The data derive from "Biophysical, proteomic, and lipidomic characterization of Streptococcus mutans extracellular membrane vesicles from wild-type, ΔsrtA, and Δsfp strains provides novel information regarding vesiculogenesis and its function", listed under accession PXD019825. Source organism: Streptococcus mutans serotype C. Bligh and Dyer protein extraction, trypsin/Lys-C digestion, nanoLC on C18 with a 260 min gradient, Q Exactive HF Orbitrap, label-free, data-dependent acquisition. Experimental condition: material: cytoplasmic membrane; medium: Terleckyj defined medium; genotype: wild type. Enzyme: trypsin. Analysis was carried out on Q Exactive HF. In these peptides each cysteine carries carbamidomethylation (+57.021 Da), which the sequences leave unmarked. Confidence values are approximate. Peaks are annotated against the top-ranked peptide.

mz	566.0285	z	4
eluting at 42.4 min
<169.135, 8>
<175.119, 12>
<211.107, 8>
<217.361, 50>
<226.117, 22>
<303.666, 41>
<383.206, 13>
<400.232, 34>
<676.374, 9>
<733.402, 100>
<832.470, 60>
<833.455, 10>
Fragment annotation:
- 175.12: y(1) +R
- 400.23: y(3) +PQ
- 676.37: y(5) +YI
- 733.40: y(6) +G
- 832.47: y(7) +V
- 383.21: y(3)-17
- 211.11: b(2)-17
- 226.12: int(PQ)
What it could be:
  VQDYSHDDLNNKVGYIPQR (prob. 0.90)
Matched intensity: 70% | Bond coverage: 5 of 18 | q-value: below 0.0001 | Precursor neutral mass: 2260.085 Da | Order not fixed by the main ion series: V1-K12, Y15-I16, P17-Q18